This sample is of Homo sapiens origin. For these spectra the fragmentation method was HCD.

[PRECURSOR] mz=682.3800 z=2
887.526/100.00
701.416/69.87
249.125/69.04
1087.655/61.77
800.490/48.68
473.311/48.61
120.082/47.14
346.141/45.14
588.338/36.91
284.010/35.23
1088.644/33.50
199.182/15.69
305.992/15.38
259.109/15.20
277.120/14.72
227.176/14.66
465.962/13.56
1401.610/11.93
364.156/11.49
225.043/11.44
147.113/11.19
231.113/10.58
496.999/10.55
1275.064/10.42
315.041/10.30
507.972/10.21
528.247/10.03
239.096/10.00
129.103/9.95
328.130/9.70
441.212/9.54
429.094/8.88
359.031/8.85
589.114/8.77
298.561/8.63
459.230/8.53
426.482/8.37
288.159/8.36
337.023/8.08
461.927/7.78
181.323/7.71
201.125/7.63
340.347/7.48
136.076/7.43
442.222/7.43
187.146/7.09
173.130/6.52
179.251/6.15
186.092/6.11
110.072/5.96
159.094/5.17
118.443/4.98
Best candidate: EFSLSVLDGAVVK
Match confidence: 0.99
Modified residues: none
Share of listed intensity explained: 63%
Backbone bonds with an ion: 8 of 12
Protein: Tyrosine-protein kinase FRK (FRK, P42685)
Interpreted peaks:
120.082,imm(F)
129.103,y1-H2O
147.113,y1
173.130,int. SL-CO
201.125,int. SL
249.125,a2
259.109,b2-H2O
277.120,b2
288.159,int. SLS
346.141,b3-H2O
364.156,b3
459.230,b4-H2O
473.311,y5
588.338,y6
701.416,y7
800.490,y8
887.526,y9
1087.655,y11